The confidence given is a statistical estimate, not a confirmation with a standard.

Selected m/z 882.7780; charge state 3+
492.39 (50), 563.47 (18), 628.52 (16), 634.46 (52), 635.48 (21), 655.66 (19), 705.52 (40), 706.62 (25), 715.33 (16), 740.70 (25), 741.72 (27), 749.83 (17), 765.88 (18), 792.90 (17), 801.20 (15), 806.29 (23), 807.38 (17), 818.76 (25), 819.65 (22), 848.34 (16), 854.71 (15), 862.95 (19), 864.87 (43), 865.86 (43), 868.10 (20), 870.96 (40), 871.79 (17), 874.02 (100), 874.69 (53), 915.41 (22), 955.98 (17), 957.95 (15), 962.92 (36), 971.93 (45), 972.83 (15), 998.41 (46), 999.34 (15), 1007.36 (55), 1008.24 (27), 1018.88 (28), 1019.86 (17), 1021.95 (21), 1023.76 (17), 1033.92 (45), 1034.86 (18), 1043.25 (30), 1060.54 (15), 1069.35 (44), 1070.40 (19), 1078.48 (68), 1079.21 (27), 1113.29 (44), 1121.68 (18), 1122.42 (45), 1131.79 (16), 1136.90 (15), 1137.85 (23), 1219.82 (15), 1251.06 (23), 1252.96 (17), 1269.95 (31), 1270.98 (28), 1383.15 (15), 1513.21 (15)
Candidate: HLM(+15.99)TVAELSESLTSIEAIAAASEEK
P(correct): 0.99
Modifications: oxidation on M3
Molecular formula: C112H188N28O43S
Monoisotopic mass: 2645.3106 Da
Bond coverage: 9 of 24
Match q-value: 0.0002
Protein's organism: Selaginella moellendorffii
Ions assigned:
492.39	y4
563.47	y5 +A
634.46	y6 +A
705.52	y7 +A
1131.79	y11
715.33	b13²⁺
915.41	b17²⁺
971.93	b18²⁺ +I
1007.36	b19²⁺ +A
1078.48	b21²⁺ +AA
1121.68	b22²⁺ +S
1251.06	b24²⁺ +EE
655.66	b12-H2O²⁺
806.29	b15-H2O²⁺
1069.35	b21-H2O²⁺
635.48	y6 isotope

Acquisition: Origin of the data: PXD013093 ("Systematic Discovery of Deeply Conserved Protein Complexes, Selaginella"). The specimen is from Selaginella moellendorffii. Conditions of this sample: run type: fraction series; material: green tissue; extract: native protein extract, size exclusion chromatography; fraction: SEC fraction 06. The digestion used trypsin. Analysis was carried out on Orbitrap Fusion Lumos. Fragment masses are of low resolution, good to about 0.5 m/z.